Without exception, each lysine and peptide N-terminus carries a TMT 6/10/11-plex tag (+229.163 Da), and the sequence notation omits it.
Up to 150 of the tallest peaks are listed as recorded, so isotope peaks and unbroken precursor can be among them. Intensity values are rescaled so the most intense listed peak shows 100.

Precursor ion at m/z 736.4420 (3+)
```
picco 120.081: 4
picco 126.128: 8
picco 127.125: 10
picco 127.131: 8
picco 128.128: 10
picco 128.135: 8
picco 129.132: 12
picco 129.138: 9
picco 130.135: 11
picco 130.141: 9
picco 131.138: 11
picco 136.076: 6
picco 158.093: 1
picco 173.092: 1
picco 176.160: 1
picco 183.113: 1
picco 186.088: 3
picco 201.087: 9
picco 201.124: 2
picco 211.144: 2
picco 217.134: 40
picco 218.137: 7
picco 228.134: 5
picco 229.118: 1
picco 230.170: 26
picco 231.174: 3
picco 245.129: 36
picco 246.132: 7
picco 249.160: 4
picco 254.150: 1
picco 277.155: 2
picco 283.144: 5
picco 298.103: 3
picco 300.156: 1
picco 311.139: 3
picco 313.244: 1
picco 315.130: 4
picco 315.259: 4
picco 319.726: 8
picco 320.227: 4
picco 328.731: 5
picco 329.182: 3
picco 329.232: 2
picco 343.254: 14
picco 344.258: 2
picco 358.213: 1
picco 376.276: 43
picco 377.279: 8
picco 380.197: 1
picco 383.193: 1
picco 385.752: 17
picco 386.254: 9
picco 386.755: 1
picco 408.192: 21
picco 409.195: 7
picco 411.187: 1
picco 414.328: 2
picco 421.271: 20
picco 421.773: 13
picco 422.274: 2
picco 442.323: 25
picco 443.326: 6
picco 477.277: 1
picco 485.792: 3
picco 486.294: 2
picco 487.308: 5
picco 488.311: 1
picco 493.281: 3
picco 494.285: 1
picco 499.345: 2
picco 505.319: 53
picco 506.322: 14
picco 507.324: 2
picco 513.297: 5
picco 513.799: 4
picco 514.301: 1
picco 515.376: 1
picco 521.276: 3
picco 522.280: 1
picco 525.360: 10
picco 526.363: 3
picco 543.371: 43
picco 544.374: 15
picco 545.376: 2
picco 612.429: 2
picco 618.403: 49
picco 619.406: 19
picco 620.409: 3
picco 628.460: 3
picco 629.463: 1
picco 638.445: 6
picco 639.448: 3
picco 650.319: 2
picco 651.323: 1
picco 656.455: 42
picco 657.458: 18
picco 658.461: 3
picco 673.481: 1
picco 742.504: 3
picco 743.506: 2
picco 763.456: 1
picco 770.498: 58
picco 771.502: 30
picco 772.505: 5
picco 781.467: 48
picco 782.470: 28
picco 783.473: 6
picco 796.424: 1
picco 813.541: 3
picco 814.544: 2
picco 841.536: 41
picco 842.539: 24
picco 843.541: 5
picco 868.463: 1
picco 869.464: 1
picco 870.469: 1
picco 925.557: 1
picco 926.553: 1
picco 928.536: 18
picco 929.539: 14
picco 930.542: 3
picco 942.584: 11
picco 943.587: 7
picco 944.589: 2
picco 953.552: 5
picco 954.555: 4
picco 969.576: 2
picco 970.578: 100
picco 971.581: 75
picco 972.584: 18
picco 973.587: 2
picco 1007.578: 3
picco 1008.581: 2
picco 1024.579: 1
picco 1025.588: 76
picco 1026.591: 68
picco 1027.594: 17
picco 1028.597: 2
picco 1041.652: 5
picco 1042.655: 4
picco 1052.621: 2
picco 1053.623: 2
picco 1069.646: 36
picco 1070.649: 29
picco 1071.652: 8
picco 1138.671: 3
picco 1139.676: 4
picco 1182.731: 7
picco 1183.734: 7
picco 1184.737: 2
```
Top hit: LVTLNAEVIPFYLEK
ID confidence: confident, 99%
Mods: only the fixed ones
Monoisotopic mass: 2206.3019 Da
Cleavages seen: 14 of 14
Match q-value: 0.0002
Source protein: Glutathione S-transferase S1 (GstS1, P41043)
Residues: 164-178
Protein's organism: Drosophila melanogaster
Residues the ladder does not order: none
Fragment annotation:
m/z 376.276: y1 +K
m/z 505.319: y2 +E
m/z 618.403: y3 +L
m/z 781.467: y4 +Y
m/z 928.536: y5 +F
m/z 1025.588: y6 +P
m/z 513.297: y6++
m/z 1138.671: y7 +I
m/z 343.254: b1 +L
m/z 442.323: b2 +V
m/z 543.371: b3 +T
m/z 656.455: b4 +L
m/z 770.498: b5 +N
m/z 841.536: b6 +A
m/z 970.578: b7 +E
m/z 1069.646: b8 +V
m/z 1182.731: b9 +I
m/z 487.308: y2-H2O
m/z 763.456: y4-H2O
m/z 1007.578: y6-H2O
m/z 525.360: b3-H2O
m/z 638.445: b4-H2O
m/z 953.552: b7-NH3
m/z 1052.621: b8-NH3
m/z 315.259: a1
m/z 414.328: a2
m/z 515.376: a3
m/z 628.460: a4
m/z 742.504: a5
m/z 813.541: a6
m/z 942.584: a7
m/z 1041.652: a8
m/z 158.093: int. NA-CO
m/z 173.092: int. AE-CO
m/z 183.113: int. VT-H2O
m/z 186.088: int. NA
m/z 201.087: int. AE
m/z 201.124: int. VT
m/z 211.144: int. IP
m/z 217.134: int. PF-CO
m/z 228.134: int. LN
m/z 229.118: int. EV
m/z 245.129: int. PF
m/z 249.160: int. YL-CO
m/z 277.155: int. YL
m/z 283.144: int. FY-CO
m/z 300.156: int. AEV
m/z 311.139: int. FY
m/z 315.130: int. NAE
m/z 329.182: int. TLN
m/z 358.213: int. IPF
m/z 408.192: int. PFY
m/z 521.276: int. IPFY
m/z 650.319: int. PFYLE
m/z 120.081: imm F
m/z 136.076: imm Y
m/z 230.170: tag ion
m/z 126.128: reporter ion
m/z 127.125: reporter ion
m/z 127.131: reporter ion
m/z 128.128: reporter ion
m/z 128.135: reporter ion
m/z 129.132: reporter ion
m/z 129.138: reporter ion
m/z 130.135: reporter ion
m/z 130.141: reporter ion
m/z 131.138: reporter ion
m/z 218.137: int. PF-CO 13C
m/z 231.174: tag ion 13C
m/z 246.132: int. PF 13C
m/z 344.258: b1 13C
m/z 377.279: y1 13C
m/z 409.195: int. PFY 13C
m/z 443.326: b2 13C
m/z 488.311: y2-H2O 13C
m/z 506.322: y2 13C
m/z 507.324: y2 13C2
m/z 513.799: y6++ 13C
m/z 514.301: y6++ 13C2
m/z 522.280: int. IPFY 13C
m/z 526.363: b3-H2O 13C
m/z 544.374: b3 13C
m/z 545.376: b3 13C2
m/z 619.406: y3 13C
m/z 620.409: y3 13C2
m/z 629.463: a4 13C
m/z 639.448: b4-H2O 13C
m/z 651.323: int. PFYLE 13C
m/z 657.458: b4 13C
m/z 658.461: b4 13C2
m/z 743.506: a5 13C
m/z 771.502: b5 13C
m/z 772.505: b5 13C2
m/z 782.470: y4 13C
m/z 783.473: y4 13C2
m/z 814.544: a6 13C
m/z 842.539: b6 13C
m/z 843.541: b6 13C2
m/z 929.539: y5 13C
m/z 930.542: y5 13C2
m/z 943.587: a7 13C
m/z 944.589: a7 13C2
m/z 954.555: b7-NH3 13C
m/z 971.581: b7 13C
m/z 972.584: b7 13C2
m/z 973.587: b7 13C3
m/z 1008.581: y6-H2O 13C
m/z 1026.591: y6 13C
m/z 1027.594: y6 13C2
m/z 1028.597: y6 13C3
m/z 1042.655: a8 13C
m/z 1053.623: b8-NH3 13C
m/z 1070.649: b8 13C
m/z 1071.652: b8 13C2
m/z 1139.676: y7 13C
m/z 1183.734: b9 13C
m/z 1184.737: b9 13C2

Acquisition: Derived from Drosophila melanogaster. The enzyme used for digestion was trypsin. Acquisition: HCD on Orbitrap Fusion.